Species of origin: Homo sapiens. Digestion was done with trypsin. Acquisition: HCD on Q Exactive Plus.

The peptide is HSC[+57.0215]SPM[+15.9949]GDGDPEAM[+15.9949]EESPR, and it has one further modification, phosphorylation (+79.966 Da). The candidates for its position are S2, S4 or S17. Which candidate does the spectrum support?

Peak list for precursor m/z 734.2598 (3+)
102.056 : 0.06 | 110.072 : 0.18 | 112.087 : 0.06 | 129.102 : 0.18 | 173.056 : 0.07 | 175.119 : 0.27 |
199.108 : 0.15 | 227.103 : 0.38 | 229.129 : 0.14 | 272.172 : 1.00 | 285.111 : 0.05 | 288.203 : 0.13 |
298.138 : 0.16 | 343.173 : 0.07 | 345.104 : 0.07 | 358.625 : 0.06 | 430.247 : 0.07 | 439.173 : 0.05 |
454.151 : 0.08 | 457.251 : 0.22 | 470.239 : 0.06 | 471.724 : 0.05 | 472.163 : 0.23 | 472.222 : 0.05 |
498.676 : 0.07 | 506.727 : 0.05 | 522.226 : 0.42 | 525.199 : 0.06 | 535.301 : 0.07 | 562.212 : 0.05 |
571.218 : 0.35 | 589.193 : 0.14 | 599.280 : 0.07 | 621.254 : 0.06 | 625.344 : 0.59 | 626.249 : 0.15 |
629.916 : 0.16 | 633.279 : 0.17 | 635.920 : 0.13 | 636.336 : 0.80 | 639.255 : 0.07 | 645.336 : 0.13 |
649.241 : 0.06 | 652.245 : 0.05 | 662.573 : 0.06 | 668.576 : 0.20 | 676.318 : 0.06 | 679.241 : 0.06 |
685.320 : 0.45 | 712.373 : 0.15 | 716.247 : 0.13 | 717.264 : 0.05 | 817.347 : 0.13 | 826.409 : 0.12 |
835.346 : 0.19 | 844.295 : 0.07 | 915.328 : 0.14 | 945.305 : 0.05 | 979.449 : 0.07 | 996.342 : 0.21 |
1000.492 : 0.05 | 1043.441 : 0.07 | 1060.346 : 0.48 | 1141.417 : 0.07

The modified residue is S17: HSC[+57.0215]SPM[+15.9949]GDGDPEAM[+15.9949]EES[+79.9663]PR. A fit to b4 at 472.163, y9++ at 571.218 and b10 at 1060.346 is obtained with S17 and not with S4. With the modification on S17 there is a fit to b4 at 472.163, y9++ at 571.218 and b10 at 1060.346; with it on S2 there is not.

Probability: 99%
Peak identities:
y1	175.119
y2	272.172
y3	439.173
y6	844.295
y7	915.328
y9	1141.417
y9++	571.218
b4	472.163
b5++	285.111
b6	716.247
b6++	358.625
b9	945.305
b10	1060.346
b13++	679.241
y4-H3PO4	470.239
y5-H3PO4	599.280
y7-H3PO4	817.347
y9-H3PO4	1043.441
y9-H3PO4++	522.226
y9-H2O++	562.212
b4-H2O	454.151
b10-CH4SO	996.342
int(PEA)	298.138
int(GDGD)	345.104
int(PM[+15.9949]GDGD)	589.193
immonium E	102.056
immonium H	110.072
immonium R-NH3	112.087